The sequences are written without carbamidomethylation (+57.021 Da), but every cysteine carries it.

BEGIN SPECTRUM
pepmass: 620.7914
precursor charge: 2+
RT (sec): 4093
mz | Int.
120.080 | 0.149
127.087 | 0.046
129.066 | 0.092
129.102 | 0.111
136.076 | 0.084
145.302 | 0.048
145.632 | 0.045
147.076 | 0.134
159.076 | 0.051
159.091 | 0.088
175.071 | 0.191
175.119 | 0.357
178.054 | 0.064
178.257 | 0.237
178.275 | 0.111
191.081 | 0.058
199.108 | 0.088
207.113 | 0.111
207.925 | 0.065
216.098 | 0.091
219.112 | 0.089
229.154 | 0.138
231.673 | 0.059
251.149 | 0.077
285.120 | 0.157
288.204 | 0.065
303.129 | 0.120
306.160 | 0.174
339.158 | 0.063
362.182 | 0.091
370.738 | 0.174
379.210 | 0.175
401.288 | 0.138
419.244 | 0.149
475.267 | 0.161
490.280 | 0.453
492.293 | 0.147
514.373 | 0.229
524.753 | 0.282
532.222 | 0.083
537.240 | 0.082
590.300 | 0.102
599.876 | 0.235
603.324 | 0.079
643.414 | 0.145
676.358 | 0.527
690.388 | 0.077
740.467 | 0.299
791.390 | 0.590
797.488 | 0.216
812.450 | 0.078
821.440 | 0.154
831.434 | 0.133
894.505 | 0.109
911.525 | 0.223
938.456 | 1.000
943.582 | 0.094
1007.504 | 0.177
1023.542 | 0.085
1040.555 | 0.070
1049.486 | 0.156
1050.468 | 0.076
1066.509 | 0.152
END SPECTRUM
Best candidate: SSQFDWALMR (almost certain, 99%)
PTMs: none; Elemental formula: C55H81N15O16S; Mass error: -1.9 ppm; Protein: Leucine-rich PPR motif-containing protein, mitochondrial (Lrpprc, Q6PB66); Location: 79-88; Taxon: Mus musculus
Assignments:
mz,ion
938.456,y7
791.390,y6
676.358,y5
490.280,y4
175.119,y1
524.753,y8-18^2
175.071,b2
306.160,y2
285.120,b3-18
1049.486,y8-17
1066.509,y8
419.244,y3
120.080,immonium F
147.076,a2
303.129,b3
216.098,internal SQ
159.091,immonium W

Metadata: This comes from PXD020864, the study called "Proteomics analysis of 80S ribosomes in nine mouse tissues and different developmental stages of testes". Origin (species): Mus musculus. 80S monosomes isolated; proteins extracted in urea buffer, trypsin digested, desalted on tC18 Sep-Pak; nanoLC (Easy-nLC 1200, PepMap C18 trap and 25 cm analytical column) coupled to Orbitrap Fusion Lumos. Experimental condition: material: kidney; time: adult; extract: 80S ribosome (monosome) proteins. The proteins underwent trypsin digestion. Measured on Orbitrap Fusion Lumos (HCD).